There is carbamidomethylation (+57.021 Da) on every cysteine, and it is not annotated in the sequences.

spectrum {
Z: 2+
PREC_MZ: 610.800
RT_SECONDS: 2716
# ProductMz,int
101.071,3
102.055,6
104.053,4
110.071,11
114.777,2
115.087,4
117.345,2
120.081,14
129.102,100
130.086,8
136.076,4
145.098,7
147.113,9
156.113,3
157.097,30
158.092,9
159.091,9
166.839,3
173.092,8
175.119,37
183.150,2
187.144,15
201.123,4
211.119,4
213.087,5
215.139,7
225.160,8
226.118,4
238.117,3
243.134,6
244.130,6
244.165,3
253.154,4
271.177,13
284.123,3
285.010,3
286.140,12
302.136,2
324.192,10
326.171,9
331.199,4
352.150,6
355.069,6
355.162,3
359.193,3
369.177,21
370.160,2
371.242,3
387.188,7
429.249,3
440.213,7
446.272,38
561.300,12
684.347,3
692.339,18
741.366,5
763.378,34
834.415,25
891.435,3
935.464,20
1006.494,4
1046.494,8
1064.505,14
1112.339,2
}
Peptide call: (+43.01)-IETAAMDGTLR 99%
PTMs: carbamylation on the N-terminus
Intensity explained: 72%
Backbone bonds with an ion: 8 of 10
From protein: Prolow-density lipoprotein receptor-related protein 1 (LRP1, Q07954)
Organism: Homo sapiens
Neutral mass: 1219.585 Da
Ion assignments: a_1 (129.102); y_4 (446.272); y_1 (175.119); y_7 (763.378); b_1 (157.097); y_8 (834.415); b_3-H2O (369.177); y_9 (935.464); y_6 (692.339); internal TL-CO (187.144); y_10 (1064.505); y_2-NH3 (271.177); b_2 (286.140); y_5 (561.300); y_1-NH3 (158.092); internal TA (173.092); internal TL (215.139); b_4-H2O (440.213); b_3 (387.188); internal TA-CO (145.098); internal TAA (244.130); Imm-E (102.055); internal TAA-H2O (226.118); Imm-M (104.053); internal ETA-H2O (284.123); y_3-H2O (371.242); y_4-NH3 (429.249); a_3 (359.193); internal ETA (302.136)

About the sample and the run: Species of origin: Homo sapiens. Conditions of this sample: clinical group: histologically normal; time: adult; material: monocytes; extract: basic reversed-phase peptide fractionation; method: basic reversed-phase fractionation, LTQ Orbitrap Velos; fraction: 17. Protein cleavage by trypsin. Fragmentation = HCD.